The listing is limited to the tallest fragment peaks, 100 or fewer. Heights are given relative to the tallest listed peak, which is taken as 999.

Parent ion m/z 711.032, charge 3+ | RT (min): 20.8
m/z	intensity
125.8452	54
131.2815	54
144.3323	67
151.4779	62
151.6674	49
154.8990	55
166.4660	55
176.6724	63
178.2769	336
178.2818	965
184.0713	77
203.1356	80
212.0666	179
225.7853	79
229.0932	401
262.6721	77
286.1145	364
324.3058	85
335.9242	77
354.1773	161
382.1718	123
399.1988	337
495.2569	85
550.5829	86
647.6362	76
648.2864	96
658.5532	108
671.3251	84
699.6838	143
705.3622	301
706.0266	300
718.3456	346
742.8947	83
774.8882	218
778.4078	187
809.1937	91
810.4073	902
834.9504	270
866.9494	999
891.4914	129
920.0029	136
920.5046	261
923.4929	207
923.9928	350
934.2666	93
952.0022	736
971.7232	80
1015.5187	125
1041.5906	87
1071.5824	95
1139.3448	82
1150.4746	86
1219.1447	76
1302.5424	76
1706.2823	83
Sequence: NNGLIALSLREDDELM[Oxidation]GVR
Confidence in the match: 90%
Elemental formula: C88H151N27O32S | Intensity explained: 60% | Bond coverage: 6 of 18 | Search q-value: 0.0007 | Protein: DNA gyrase subunit A (gyrA, P05653) | Location: 635-653 | Taxon: Bacillus subtilis | Order not shown by the fragments: S8-R19
Fragment assignments: 212.0666 b2-NH3 | 229.0932 b2 | 286.1145 b3 | 382.1718 b4-NH3 | 399.1988 b4 | 495.2569 b5-NH3 | 705.3622 prec-NH3^3 | 718.3456 y12^2 | 774.8882 y13^2 | 778.4078 y14-CH4SO^2 | 810.4073 y14^2 | 834.9504 y15-CH4SO^2 | 866.9494 y15^2 | 891.4914 y16-CH4SO^2 | 920.0029 y17-CH4SO^2 | 920.5046 y17-CH4SO^2+i | 923.4929 y16^2 | 923.9928 y16^2+i | 952.0022 y17^2

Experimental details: The material is from Bacillus subtilis subsp. subtilis str. 168. Experimental condition: strain: 168; material: cells, soluble proteome; treatment: in-cell crosslinking with DSSO; extract: crosslinked peptides enriched by cation exchange and size exclusion chromatography. Digested with trypsin. MS instrument: Orbitrap Fusion Lumos.